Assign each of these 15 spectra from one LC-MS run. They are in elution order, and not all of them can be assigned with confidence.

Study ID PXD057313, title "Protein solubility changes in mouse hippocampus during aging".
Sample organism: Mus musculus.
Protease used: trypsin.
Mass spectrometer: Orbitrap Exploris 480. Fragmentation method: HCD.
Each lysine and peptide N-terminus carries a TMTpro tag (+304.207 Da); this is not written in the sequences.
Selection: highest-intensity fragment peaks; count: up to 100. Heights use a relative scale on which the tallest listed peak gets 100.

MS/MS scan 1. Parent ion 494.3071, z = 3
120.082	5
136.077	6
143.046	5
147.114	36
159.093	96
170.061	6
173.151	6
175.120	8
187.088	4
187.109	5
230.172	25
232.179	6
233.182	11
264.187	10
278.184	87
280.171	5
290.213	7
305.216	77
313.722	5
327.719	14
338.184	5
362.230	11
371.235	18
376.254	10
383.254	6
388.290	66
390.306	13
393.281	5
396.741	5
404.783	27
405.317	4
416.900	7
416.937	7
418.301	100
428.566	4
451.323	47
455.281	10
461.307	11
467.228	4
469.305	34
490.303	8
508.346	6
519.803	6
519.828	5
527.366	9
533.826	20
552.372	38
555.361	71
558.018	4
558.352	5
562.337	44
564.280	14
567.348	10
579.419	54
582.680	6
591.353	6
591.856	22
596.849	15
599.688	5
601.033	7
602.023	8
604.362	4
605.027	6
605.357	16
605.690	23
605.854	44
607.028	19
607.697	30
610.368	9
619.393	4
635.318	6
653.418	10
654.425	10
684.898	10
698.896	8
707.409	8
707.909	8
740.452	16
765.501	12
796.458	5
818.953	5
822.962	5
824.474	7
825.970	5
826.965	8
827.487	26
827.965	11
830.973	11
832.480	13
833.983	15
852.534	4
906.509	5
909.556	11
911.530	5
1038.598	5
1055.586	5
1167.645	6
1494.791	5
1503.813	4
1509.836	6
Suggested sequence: IHVSSTTK, probability 99%
Mass error: +6.0 ppm | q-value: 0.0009 | Protein's organism: Mus musculus | Measured neutral mass: 1479.899 Da
Labelled peaks:
- 278.184: b2++
- 305.216: cleaved tag
- 327.719: b3++
- 362.230: b4-H2O++
- 371.235: b4++
- 390.306: a1
- 418.301: b1
- 451.323: y1
- 527.366: a2
- 552.372: y2
- 555.361: b2
- 653.418: y3
- 654.425: b3
- 740.452: y4
- 827.487: y5
- 911.530: b6-H2O

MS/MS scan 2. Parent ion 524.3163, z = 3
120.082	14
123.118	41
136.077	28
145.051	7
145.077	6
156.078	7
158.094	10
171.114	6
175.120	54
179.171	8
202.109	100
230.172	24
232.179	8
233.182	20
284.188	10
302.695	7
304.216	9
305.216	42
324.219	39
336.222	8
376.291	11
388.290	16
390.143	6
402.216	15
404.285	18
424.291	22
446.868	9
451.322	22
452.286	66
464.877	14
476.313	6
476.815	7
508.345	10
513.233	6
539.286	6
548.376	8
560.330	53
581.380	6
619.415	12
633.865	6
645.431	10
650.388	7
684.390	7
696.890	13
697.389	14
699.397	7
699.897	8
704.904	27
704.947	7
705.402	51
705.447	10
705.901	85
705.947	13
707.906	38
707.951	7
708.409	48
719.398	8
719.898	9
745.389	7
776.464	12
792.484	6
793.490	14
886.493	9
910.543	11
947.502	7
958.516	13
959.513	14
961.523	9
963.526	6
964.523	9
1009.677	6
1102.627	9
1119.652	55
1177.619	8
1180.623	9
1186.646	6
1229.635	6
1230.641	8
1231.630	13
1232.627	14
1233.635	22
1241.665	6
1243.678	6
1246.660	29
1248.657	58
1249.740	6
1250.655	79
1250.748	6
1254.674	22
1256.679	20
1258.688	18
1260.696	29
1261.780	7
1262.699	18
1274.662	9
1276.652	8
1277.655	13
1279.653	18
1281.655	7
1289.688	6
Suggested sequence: FPTQGEKR, probability 80%
Measured neutral mass: 1569.927 Da
Labelled peaks:
- 120.082: Imm-F
- 158.094: y1-NH3
- 175.120: y1
- 304.216: y2++
- 305.216: cleaved tag
- 424.291: a1
- 452.286: b1
- 560.330: y7++
- 650.388: b3
- 776.464: y4-NH3
- 793.490: y4
- 1102.627: y7-NH3
- 1119.652: y7

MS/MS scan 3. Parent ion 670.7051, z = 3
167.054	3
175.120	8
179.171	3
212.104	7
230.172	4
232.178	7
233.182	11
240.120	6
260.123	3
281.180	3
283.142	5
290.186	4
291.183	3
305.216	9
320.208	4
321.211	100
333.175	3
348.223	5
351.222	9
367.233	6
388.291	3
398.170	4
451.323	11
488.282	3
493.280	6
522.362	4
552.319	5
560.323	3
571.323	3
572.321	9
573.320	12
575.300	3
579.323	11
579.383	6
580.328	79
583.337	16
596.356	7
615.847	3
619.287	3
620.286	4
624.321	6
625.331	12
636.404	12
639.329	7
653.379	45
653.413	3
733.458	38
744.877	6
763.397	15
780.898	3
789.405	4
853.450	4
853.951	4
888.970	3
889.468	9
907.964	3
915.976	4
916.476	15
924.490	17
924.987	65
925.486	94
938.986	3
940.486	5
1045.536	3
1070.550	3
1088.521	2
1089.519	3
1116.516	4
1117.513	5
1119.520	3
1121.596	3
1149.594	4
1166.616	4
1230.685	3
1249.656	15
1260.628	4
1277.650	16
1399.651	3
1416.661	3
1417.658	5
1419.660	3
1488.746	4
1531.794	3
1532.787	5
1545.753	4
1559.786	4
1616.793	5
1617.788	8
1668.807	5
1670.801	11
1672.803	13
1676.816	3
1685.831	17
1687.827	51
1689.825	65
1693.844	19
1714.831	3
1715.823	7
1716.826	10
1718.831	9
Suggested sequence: GMMRPNASQPGGAK, probability 90%
Mass error: +6.9 ppm | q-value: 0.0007 | Protein's organism: Mus musculus | Measured neutral mass: 2009.093 Da
Labelled peaks:
- 305.216: cleaved tag
- 367.233: y5++
- 451.323: y1
- 493.280: b2
- 522.362: y2
- 575.300: b8++
- 579.383: y3
- 615.847: y10++
- 624.321: b3
- 636.404: y4
- 639.329: b9++
- 733.458: y5
- 744.877: b12++
- 763.397: b4-NH3
- 1045.536: b7-NH3
- 1121.596: a8
- 1149.594: b8
- 1230.685: y10
- 1249.656: a9
- 1260.628: b9-NH3
- 1277.650: b9
- 1488.746: b12
- 1531.794: a13
- 1532.787: a13 isotope
- 1559.786: b13

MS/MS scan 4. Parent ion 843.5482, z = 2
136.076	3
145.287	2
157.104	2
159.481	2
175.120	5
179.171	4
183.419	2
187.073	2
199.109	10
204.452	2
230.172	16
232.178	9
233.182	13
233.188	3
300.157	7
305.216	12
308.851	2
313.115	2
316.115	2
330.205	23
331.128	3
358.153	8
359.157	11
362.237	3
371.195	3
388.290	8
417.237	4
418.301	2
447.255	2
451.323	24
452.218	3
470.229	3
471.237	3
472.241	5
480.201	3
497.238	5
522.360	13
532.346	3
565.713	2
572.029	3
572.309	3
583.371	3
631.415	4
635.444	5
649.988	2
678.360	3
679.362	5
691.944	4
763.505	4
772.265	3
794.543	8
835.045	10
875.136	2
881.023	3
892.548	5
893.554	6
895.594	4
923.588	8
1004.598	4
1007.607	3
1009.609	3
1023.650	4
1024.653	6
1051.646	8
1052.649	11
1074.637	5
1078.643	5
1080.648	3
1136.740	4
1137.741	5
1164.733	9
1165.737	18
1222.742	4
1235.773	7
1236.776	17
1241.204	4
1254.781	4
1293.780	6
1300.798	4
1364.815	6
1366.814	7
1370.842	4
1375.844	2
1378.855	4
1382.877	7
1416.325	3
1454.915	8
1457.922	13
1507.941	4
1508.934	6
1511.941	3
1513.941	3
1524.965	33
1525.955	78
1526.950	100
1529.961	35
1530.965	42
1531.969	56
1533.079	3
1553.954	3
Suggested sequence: GKEQLAK, probability 90%
Mass error: +9.5 ppm | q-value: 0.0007 | Protein's organism: Mus musculus | Measured neutral mass: 1685.082 Da
Labelled peaks:
- 305.216: cleaved tag
- 362.237: b1
- 451.323: y1
- 522.360: y2
- 635.444: y3
- 763.505: y4
- 794.543: b2
- 892.548: y5
- 893.554: y5 isotope
- 895.594: a3
- 923.588: b3
- 1023.650: a4
- 1051.646: b4
- 1136.740: a5
- 1137.741: a5 isotope
- 1164.733: b5
- 1235.773: b6

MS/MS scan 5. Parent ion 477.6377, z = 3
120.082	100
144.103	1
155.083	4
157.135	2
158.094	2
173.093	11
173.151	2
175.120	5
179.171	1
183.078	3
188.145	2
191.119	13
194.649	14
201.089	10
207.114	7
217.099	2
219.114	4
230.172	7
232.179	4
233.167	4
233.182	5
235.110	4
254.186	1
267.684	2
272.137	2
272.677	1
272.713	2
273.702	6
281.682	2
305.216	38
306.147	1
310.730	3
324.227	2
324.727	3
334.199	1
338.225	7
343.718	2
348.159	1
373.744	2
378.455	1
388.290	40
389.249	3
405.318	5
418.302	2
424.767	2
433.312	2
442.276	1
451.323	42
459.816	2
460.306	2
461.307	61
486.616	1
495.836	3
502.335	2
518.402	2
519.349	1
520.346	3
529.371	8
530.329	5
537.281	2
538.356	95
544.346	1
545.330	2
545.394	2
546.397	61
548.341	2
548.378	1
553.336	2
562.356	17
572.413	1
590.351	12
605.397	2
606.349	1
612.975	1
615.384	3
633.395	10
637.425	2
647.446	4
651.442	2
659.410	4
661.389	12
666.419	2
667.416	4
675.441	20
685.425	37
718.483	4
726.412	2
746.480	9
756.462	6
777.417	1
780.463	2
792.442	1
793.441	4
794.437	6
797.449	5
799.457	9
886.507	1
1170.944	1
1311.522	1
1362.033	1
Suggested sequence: RTIAFSK, probability 55%
Measured neutral mass: 1429.891 Da
Labelled peaks:
- 120.082: Imm-F
- 272.677: b2-H2O++
- 281.682: b2++
- 338.225: b3++
- 373.744: b4++
- 433.312: a1
- 451.323: y1
- 461.307: b1
- 520.346: y2-H2O
- 538.356: y2
- 544.346: b2-H2O
- 545.330: b2-NH3
- 562.356: b2
- 647.446: a3
- 667.416: y3-H2O
- 675.441: b3
- 685.425: y3
- 718.483: a4
- 746.480: b4
- 756.462: y4

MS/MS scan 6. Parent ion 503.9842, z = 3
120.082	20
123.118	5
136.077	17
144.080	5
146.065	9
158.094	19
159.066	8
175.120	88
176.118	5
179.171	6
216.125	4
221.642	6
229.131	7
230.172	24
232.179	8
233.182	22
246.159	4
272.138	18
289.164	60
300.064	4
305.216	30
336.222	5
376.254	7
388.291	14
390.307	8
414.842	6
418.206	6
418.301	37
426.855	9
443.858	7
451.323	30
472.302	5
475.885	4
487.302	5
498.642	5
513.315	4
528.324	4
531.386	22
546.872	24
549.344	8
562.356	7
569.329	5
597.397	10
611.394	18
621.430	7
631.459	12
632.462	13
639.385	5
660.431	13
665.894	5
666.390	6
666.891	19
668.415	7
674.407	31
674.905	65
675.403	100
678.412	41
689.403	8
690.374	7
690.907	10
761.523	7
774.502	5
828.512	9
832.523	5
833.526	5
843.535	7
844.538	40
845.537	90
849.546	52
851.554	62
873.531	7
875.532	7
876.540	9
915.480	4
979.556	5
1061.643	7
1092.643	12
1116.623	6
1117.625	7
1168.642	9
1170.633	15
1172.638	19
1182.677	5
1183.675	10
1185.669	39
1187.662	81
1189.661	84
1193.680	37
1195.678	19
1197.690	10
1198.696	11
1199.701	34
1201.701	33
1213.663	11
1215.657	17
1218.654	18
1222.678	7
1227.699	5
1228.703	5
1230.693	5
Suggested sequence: LLEKENR, probability 99%
Mass error: +9.0 ppm | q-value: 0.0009 | Protein's organism: Mus musculus | Measured neutral mass: 1508.931 Da
Labelled peaks:
- 158.094: y1-NH3
- 175.120: y1
- 272.138: y2-NH3
- 289.164: y2
- 305.216: cleaved tag
- 390.307: a1
- 418.206: y3
- 418.301: b1
- 531.386: b2
- 546.872: b4++
- 611.394: b5++
- 660.431: b3
- 668.415: b6++
- 979.556: y5
- 1092.643: y6

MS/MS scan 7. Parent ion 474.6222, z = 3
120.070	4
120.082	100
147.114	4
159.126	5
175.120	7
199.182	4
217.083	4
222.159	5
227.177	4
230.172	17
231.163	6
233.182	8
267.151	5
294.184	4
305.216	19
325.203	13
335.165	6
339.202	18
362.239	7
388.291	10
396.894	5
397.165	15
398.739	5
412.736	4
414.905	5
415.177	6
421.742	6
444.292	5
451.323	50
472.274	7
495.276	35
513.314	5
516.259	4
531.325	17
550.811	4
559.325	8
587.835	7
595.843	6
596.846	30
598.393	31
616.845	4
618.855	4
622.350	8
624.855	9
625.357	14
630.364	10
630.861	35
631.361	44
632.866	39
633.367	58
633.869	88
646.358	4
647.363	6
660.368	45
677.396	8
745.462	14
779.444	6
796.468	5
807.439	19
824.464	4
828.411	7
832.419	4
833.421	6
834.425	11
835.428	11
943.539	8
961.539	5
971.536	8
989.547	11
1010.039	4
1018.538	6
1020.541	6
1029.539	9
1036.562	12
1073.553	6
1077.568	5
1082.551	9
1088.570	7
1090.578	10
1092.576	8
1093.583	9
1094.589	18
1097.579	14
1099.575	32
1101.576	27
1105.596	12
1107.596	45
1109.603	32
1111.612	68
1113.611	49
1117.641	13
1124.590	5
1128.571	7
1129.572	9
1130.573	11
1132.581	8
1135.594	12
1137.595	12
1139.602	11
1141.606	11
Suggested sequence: no peptide assigned
Measured neutral mass: 1420.845 Da

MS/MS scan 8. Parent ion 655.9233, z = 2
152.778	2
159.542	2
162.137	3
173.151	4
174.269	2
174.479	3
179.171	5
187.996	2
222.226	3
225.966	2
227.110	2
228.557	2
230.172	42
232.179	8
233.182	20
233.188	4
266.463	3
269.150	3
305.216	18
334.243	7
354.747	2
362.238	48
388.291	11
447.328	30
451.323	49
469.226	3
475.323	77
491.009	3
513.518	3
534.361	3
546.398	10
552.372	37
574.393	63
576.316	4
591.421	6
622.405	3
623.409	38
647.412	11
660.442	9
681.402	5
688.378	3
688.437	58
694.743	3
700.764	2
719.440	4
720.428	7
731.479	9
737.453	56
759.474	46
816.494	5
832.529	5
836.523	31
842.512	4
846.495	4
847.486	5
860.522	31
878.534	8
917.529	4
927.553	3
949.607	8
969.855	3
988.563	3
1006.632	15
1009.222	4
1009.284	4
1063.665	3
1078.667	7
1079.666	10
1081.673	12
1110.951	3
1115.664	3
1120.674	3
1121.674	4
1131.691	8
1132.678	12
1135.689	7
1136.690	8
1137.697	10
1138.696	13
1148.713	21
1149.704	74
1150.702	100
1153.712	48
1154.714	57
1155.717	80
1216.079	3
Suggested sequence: GIVNATK, probability 99%
Mass error: +8.1 ppm | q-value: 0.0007 | Protein's organism: Mus musculus | Measured neutral mass: 1309.832 Da
Labelled peaks:
- 305.216: cleaved tag
- 334.243: a1
- 362.238: b1
- 447.328: a2
- 451.323: y1
- 475.323: b2
- 534.361: y2-H2O
- 546.398: a3
- 552.372: y2
- 574.393: b3
- 623.409: y3
- 647.412: prec-NH3++
- 660.442: a4
- 688.437: b4
- 719.440: y4-H2O
- 720.428: y4-NH3
- 731.479: a5
- 737.453: y4
- 759.474: b5
- 832.529: a6
- 836.523: y5
- 842.512: b6-H2O
- 860.522: b6
- 949.607: y6

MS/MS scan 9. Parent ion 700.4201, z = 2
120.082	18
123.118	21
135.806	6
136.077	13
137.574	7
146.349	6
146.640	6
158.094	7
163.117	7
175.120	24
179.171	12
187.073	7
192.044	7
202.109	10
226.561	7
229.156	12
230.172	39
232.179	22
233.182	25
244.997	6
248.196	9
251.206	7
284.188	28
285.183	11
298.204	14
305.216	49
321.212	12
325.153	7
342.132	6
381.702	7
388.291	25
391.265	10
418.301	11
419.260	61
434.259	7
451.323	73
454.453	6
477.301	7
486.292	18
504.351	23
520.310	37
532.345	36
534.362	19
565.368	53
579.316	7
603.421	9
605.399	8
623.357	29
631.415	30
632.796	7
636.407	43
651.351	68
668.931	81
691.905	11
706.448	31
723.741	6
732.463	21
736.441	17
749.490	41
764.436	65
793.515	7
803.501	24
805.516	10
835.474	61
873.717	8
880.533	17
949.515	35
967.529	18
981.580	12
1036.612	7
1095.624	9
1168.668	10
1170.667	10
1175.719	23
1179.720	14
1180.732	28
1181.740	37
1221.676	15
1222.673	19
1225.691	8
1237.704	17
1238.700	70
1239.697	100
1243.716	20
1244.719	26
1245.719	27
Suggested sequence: NTMLANK, probability 99%
Mass error: +7.6 ppm | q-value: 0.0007 | Protein's organism: Mus musculus | Measured neutral mass: 1398.826 Da
Labelled peaks:
- 305.216: cleaved tag
- 391.265: a1
- 419.260: b1
- 451.323: y1
- 520.310: b2
- 565.368: y2
- 623.357: a3
- 636.407: y3
- 651.351: b3
- 691.905: prec-NH3++
- 732.463: y4-NH3
- 736.441: a4
- 749.490: y4
- 764.436: b4
- 835.474: b5
- 880.533: y5
- 949.515: b6
- 981.580: y6

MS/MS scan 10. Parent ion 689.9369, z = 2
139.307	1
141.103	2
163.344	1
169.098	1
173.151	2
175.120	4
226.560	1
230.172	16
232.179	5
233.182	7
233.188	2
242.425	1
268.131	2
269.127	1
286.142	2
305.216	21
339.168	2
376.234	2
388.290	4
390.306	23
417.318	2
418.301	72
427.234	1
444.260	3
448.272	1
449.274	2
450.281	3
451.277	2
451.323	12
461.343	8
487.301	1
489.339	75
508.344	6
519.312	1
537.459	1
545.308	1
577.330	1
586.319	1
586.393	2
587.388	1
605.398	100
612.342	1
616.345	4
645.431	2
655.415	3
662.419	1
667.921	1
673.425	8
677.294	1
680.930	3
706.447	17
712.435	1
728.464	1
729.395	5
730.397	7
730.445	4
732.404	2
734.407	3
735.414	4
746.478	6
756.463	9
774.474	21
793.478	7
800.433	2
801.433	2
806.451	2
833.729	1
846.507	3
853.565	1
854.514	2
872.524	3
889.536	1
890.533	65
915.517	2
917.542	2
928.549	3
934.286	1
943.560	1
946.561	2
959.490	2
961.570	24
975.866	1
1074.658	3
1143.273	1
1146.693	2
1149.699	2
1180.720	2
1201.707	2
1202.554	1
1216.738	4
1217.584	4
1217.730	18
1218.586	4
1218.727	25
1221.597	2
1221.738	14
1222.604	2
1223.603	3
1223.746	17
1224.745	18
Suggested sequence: LAPSTPGK, probability 99%
Mass error: +8.4 ppm | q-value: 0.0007 | Protein's organism: Mus musculus | Measured neutral mass: 1377.859 Da
Labelled peaks:
- 141.103: internal AP-CO
- 169.098: internal AP
- 268.131: internal PST-H2O
- 286.142: internal PST
- 305.216: cleaved tag
- 390.306: a1
- 418.301: b1
- 451.323: y1
- 461.343: a2
- 489.339: b2
- 508.344: y2
- 586.393: b3
- 587.388: y3-H2O
- 605.398: y3
- 645.431: a4
- 655.415: b4-H2O
- 673.425: b4
- 680.930: prec-H2O++
- 706.447: y4
- 746.478: a5
- 756.463: b5-H2O
- 774.474: b5
- 793.478: y5
- 872.524: y6-H2O
- 890.533: y6
- 928.549: b7
- 943.560: y7-H2O
- 961.570: y7

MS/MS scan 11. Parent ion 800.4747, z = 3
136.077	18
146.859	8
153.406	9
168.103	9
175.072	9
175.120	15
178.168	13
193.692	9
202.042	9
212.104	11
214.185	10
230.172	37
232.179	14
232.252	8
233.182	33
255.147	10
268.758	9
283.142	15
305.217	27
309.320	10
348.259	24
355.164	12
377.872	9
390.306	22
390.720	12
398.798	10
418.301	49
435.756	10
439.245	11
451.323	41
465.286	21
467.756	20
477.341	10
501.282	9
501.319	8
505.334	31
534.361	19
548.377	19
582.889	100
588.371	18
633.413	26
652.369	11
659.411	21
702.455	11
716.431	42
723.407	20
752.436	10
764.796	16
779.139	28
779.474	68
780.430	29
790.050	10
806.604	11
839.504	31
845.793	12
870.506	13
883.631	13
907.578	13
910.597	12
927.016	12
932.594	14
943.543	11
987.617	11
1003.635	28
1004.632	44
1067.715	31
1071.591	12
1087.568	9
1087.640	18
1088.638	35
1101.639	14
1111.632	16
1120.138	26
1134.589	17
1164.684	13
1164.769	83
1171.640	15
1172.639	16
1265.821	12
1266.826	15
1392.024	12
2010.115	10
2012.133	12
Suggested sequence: LSM(ox)AGPGAETPPSKK, probability 90%
Mass error: +13.0 ppm | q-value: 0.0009 | Protein's organism: Mus musculus | Measured neutral mass: 2398.402 Da
Labelled peaks:
- 212.104: internal GPG
- 283.142: internal AGPG
- 305.217: cleaved tag
- 355.164: internal PGAE
- 390.306: a1
- 418.301: b1
- 451.323: y1
- 477.341: a2
- 505.334: b2
- 534.361: y4++
- 582.889: y5++
- 588.371: b3-CH4SO
- 633.413: y6++
- 652.369: b3
- 659.411: b4-CH4SO
- 716.431: b5-CH4SO
- 723.407: b4
- 752.436: a5
- 779.139: prec-CH4SO+++
- 779.474: prec-CH4SO+++ isotope
- 780.430: b5
- 870.506: b7-CH4SO
- 883.631: y2
- 1067.715: y4
- 1134.589: b9
- 1164.769: y5
- 1171.640: b10-CH4SO
- 1172.639: b10-CH4SO isotope
- 1265.821: y6
- 1266.826: y6 isotope

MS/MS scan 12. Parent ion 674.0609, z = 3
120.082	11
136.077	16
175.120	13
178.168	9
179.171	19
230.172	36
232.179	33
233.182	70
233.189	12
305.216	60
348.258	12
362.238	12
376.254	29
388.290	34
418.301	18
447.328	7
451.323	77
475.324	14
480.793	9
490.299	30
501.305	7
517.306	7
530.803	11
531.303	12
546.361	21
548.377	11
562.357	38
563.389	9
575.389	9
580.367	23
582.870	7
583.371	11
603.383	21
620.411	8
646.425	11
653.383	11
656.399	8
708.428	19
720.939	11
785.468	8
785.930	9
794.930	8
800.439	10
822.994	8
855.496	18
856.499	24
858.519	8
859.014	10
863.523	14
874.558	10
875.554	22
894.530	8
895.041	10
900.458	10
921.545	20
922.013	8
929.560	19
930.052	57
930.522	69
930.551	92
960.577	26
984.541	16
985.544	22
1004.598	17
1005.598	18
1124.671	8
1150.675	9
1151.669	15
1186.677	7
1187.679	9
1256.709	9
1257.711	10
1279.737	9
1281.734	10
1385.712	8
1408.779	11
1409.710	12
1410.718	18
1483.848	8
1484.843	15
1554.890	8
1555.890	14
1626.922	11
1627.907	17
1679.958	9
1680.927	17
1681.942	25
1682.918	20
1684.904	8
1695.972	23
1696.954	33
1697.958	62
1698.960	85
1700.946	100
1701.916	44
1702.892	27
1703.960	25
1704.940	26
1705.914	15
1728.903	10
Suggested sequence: GISPMNRPPLSDK, probability 90%
Mass error: +8.7 ppm | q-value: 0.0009 | Protein's organism: Mus musculus | Measured neutral mass: 2019.161 Da
Labelled peaks:
- 305.216: cleaved tag
- 362.238: b1
- 447.328: a2
- 451.323: y1
- 475.324: b2
- 480.793: y6++
- 530.803: b7++
- 531.303: b7++ isotope
- 562.357: b3
- 653.383: y3
- 863.523: y5
- 960.577: y6

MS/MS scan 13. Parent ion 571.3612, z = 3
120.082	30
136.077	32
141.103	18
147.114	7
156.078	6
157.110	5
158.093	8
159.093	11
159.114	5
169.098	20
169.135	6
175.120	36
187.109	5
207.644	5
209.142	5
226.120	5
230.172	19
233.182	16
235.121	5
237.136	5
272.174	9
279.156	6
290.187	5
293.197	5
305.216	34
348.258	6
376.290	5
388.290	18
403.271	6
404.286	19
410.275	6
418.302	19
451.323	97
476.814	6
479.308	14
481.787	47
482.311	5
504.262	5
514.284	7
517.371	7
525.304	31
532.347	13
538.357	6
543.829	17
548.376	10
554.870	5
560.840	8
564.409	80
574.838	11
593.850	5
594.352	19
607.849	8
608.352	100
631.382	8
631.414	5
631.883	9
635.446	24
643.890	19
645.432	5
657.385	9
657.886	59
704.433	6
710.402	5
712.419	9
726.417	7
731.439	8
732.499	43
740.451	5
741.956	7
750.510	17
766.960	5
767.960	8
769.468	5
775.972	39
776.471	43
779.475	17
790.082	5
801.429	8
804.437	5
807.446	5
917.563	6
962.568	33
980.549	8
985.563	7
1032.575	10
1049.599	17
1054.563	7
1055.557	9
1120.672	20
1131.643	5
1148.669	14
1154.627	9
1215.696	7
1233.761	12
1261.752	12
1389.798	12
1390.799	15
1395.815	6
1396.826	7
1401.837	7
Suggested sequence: RLSSVDSVLK, probability 90%
Mass error: +7.5 ppm | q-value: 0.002 | Protein's organism: Mus musculus | Measured neutral mass: 1711.062 Da
Labelled peaks:
- 305.216: cleaved tag
- 451.323: y1
- 481.787: b6++
- 525.304: b7++
- 560.840: y8-H2O++
- 564.409: y2
- 574.838: b8++
- 631.382: b9++
- 631.883: b9++ isotope
- 731.439: b4-NH3
- 732.499: y4-H2O
- 750.510: y4
- 962.568: b6
- 1032.575: b7-NH3
- 1049.599: b7
- 1120.672: y8-H2O
- 1131.643: b8-NH3
- 1148.669: b8
- 1233.761: a9
- 1261.752: b9

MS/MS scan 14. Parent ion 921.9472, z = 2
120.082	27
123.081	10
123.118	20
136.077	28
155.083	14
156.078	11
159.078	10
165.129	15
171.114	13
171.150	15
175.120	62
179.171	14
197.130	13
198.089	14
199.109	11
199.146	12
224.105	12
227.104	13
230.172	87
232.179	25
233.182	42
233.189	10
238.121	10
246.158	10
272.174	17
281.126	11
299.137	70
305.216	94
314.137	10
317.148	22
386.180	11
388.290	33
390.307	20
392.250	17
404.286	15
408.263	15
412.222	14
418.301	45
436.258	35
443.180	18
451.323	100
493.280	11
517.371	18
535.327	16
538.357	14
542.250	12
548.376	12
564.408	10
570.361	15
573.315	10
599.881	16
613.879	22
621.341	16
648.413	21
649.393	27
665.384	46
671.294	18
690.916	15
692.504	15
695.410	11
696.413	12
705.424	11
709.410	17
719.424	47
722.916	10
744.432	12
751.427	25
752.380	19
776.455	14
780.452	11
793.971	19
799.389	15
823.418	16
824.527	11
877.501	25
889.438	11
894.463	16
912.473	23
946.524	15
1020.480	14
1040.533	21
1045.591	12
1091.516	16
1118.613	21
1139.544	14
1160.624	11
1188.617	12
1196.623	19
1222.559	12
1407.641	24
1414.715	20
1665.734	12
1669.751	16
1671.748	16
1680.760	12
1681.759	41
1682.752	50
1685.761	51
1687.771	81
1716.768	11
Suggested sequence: MGQMAMGGAMGINNR, probability 90%
Mass error: +5.7 ppm | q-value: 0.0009 | Protein's organism: Mus musculus | Measured neutral mass: 1841.880 Da
Labelled peaks:
- 175.120: y1
- 305.216: cleaved tag
- 386.180: y3-NH3
- 408.263: a1
- 436.258: b1
- 493.280: b2
- 573.315: y5
- 621.341: b3
- 752.380: b4
- 823.418: b5
- 889.438: y9
- 1020.480: y10
- 1091.516: y11
- 1139.544: b9
- 1222.559: y12
- 1407.641: y14

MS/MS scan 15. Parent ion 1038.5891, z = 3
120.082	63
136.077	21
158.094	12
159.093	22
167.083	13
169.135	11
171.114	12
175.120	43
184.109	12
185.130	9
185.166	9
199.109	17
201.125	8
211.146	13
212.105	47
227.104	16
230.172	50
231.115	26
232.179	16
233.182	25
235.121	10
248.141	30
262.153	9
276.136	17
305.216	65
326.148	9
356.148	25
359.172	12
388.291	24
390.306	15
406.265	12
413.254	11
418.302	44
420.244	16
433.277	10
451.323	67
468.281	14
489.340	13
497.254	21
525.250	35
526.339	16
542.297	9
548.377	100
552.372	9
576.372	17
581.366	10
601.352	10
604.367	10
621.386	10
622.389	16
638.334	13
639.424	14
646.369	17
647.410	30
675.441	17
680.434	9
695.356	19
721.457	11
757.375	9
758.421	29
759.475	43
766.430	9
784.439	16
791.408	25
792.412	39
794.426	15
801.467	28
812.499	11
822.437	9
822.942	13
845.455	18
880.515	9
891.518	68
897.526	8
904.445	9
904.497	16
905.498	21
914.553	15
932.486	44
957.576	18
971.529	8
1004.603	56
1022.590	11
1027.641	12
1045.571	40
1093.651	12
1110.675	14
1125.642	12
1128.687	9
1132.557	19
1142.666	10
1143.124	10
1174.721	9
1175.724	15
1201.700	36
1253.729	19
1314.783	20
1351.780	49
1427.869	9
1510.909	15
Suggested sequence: IASVTDIPEEFHVSLLTPTPNPK, probability 99%
Mass error: +4.8 ppm | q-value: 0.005 | Protein's organism: Mus musculus | Measured neutral mass: 3112.745 Da
Labelled peaks:
- 120.082: Imm-F
- 305.216: cleaved tag
- 356.148: internal PEE
- 390.306: a1
- 418.302: b1
- 451.323: y1
- 489.340: b2
- 548.377: y2
- 576.372: b3
- 675.441: b4
- 759.475: y4
- 822.437: b12++
- 822.942: b12++ isotope
- 891.518: b6
- 957.576: y6
- 1004.603: b7